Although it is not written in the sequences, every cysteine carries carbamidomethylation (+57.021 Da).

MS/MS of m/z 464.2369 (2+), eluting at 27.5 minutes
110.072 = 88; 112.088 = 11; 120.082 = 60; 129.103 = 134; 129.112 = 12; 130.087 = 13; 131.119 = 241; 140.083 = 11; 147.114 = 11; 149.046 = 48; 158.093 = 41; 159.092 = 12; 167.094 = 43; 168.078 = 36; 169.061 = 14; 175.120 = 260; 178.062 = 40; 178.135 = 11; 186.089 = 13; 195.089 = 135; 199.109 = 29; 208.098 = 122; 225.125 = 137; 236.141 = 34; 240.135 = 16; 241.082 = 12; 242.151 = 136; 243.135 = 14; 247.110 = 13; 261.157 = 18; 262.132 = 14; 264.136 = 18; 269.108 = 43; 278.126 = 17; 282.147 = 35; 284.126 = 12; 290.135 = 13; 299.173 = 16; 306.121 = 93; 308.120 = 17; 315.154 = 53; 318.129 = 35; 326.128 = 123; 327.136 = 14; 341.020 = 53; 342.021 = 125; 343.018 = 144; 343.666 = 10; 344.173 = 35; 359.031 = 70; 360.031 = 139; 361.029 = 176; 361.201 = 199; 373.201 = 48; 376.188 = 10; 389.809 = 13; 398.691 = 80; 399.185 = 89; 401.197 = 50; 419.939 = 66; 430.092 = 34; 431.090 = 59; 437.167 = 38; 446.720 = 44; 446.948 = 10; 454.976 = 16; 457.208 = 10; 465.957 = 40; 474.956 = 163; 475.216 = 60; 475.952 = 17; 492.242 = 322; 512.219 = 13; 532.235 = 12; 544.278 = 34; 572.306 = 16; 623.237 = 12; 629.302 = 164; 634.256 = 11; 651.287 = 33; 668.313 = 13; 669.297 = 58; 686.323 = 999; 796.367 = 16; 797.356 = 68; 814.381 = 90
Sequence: LQGHMWR (secure)
Mods: none
Monoisotopic mass: 926.4545 Da
Cleavages seen: 6 of 6
Source protein: Enolase-phosphatase E1 (ENOPH1, Q9UHY7)
Peak identities: 175.120: y1 | 361.201: y2 | 492.242: y3 | 629.302: y4 | 315.154: y4²⁺ | 686.323: y5 | 343.666: y5²⁺ | 814.381: y6 | 242.151: b2 | 299.173: b3 | 158.093: y1-NH3 | 344.173: y2-NH3 | 475.216: y3-NH3 | 669.297: y5-NH3 | 797.356: y6-NH3 | 399.185: y6-NH3²⁺ | 225.125: b2-NH3 | 282.147: b3-NH3 | 167.094: GH-CO internal | 186.089: QG internal | 195.089: GH internal | 269.108: HM internal | 290.135: MW-CO internal | 318.129: MW internal | 326.128: GHM internal | 110.072: immonium H | 112.088: immonium R-NH3 | 159.092: immonium W

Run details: Organism: Homo sapiens. MS2 fragmentation method: HCD.